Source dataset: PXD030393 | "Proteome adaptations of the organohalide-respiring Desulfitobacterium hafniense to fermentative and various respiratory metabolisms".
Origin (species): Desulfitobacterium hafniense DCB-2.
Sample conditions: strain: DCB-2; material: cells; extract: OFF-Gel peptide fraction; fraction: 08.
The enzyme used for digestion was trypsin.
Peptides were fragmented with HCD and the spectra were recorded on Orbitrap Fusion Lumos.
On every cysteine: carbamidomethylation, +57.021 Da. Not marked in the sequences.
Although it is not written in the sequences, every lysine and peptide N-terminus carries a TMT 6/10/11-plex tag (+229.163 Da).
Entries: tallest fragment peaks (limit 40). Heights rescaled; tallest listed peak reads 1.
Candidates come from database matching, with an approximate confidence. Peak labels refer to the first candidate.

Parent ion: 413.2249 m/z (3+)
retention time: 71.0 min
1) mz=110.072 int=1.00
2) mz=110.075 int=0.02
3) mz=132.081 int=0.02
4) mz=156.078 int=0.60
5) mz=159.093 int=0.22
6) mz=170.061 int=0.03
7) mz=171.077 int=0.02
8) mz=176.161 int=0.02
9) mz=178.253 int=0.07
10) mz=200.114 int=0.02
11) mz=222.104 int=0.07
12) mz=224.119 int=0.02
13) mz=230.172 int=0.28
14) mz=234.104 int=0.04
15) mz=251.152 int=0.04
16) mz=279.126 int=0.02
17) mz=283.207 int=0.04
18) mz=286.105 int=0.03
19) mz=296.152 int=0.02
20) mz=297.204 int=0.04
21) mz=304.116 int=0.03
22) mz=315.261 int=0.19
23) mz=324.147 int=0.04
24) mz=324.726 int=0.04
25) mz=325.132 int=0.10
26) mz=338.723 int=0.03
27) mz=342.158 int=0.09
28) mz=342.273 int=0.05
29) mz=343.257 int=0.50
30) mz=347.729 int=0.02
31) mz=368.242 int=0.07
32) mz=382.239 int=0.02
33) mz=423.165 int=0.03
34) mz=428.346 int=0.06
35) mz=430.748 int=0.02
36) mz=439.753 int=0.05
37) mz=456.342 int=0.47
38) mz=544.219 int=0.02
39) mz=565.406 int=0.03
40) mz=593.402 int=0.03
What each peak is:
ion	m/z
y1	156.078
y2	342.158
y4	544.219
b1	343.257
b2	456.342
b3	593.402
b3²⁺	297.204
b4²⁺	347.729
y2-H2O	324.147
b4-H2O²⁺	338.723
b5-H2O²⁺	382.239
b6-H2O²⁺	439.753
a1	315.261
a2	428.346
a3	565.406
int. LH	251.152
int. TSD-H2O	286.105
int. TSD	304.116
imm(H)	110.072
imm(W)	159.093
whole tag	230.172
Sequence: ILHTSDWH, 98%
Mods: only the fixed ones
Formula: C54[13C]4H85N14[15N]O15
Explained intensity: 84%
Backbone bonds with an ion: 6 of 7
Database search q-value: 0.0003
From protein: Nuclease SbcCD subunit D (sbcD, B8FW37)
Residues: 3-10
Neutral mass: 1236.653 Da